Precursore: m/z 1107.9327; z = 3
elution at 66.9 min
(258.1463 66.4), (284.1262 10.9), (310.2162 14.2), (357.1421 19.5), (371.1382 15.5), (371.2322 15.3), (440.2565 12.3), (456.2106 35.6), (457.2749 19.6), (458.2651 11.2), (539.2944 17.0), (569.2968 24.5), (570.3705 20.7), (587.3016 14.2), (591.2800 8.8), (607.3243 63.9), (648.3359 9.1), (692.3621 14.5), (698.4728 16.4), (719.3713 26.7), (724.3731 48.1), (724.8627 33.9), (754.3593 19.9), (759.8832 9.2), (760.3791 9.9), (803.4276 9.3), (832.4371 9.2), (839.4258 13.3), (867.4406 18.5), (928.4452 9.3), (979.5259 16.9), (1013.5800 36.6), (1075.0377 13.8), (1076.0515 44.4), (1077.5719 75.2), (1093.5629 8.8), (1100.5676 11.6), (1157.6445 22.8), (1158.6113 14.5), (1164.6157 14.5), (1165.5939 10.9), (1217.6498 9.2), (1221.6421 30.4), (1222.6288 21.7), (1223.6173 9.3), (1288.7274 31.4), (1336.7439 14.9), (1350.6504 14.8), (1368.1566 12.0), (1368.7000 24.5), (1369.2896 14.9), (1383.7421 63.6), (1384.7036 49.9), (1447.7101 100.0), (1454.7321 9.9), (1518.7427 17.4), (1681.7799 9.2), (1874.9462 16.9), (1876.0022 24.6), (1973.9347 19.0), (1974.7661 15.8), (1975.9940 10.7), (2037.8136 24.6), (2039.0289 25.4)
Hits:
1. SAVLSEPVLFLKPSTAYAPEGSPILM[Oxidation]PAYTR [highly likely]
Chemical formula: C153H241N35O45S | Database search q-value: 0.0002 | From protein: Oxaloacetate tautomerase FAHD1, mitochondrial (FAHD1, Q6P587) | Taxon: Homo sapiens
Peak assignments:
258.1463 b3
284.1262 int. PEG
310.2162 int. PVL
371.2322 b4
440.2565 b5-H2O
458.2651 b5
539.2944 y9(2+)
569.2968 b6-H2O
570.3705 int. PVLFL
587.3016 b6
591.2800 int. PSTAYA
607.3243 y5
724.3731 y13(2+)
754.3593 y6
759.8832 y14(2+)
760.3791 y14(2+) M+1
867.4406 y7
1013.5800 y9-CH4SO
1075.0377 y20-NH3(2+)
1077.5719 y9
1157.6445 y11-CH4SO
1164.6157 y10
1221.6421 y11
1350.6504 y12
1383.7421 y13-CH4SO
1447.7101 y13
1518.7427 y14

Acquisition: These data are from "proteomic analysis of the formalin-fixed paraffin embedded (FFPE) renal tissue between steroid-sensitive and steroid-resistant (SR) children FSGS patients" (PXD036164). The material is from Homo sapiens. FFPE sections deparaffinized (xylene, ethanol series), lysed/reduced/alkylated at 99°C, trypsin digested, C18 desalted; EASY-nLC 1200 C18 75 min gradient on Q Exactive HF-X, DDA, HCD. The digestion used trypsin. MS/MS fragmentation: HCD.